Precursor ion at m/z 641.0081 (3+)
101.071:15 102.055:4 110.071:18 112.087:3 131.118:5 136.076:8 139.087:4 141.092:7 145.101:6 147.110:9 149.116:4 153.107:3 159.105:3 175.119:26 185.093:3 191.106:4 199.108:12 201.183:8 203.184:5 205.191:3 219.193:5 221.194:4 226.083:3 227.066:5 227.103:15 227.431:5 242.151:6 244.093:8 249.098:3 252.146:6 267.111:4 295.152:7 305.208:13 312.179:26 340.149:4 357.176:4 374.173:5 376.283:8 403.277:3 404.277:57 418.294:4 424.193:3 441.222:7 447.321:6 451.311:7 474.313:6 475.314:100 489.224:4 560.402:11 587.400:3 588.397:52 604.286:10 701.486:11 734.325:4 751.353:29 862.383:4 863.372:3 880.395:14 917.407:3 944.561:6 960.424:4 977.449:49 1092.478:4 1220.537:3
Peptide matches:
* [+304.2054]-VAILQDPEFYEHR 99%
Calculated mass: 1920.0048 Da; Error: -1.2 ppm; Bonds covered: 12 of 12; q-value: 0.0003; Observed mass: 1920.002 Da
Ions assigned: 101.071 [immonium Q], 102.055 [immonium E], 110.071 [immonium H], 112.087 [immonium R-17], 136.076 [immonium Y], 175.119 [y1], 199.108 [internal PE-28], 227.103 [internal PE], 242.151 [internal LQ], 244.093 [internal QD], 249.098 [internal EH-18], 267.111 [internal EH], 295.152 [y2-17], 312.179 [y2], 357.176 [internal LQD], 374.173 [internal PEF], 376.283 [a1], 404.277 [b1], 424.193 [y3-17], 441.222 [y3], 447.321 [a2], 475.314 [b2], 489.224 [y7^2], 560.402 [a3], 588.397 [b3], 604.286 [y4], 701.486 [b4], 734.325 [y5-17], 751.353 [y5], 862.383 [y6-18], 863.372 [y6-17], 880.395 [y6], 944.561 [b6], 960.424 [y7-17], 977.449 [y7], 1092.478 [y8], 1220.537 [y9]

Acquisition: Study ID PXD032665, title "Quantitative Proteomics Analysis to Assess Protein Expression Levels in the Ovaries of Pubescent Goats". The origin of the sample is Capra hircus. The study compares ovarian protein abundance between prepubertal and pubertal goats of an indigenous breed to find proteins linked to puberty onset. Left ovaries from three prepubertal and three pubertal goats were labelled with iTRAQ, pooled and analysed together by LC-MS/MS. Experimental condition: strain: Anhui white goat; material: ovary; itraq mix: prepubertal and pubertal ovaries. Enzyme: trypsin. Acquisition was done on Q Exactive HF.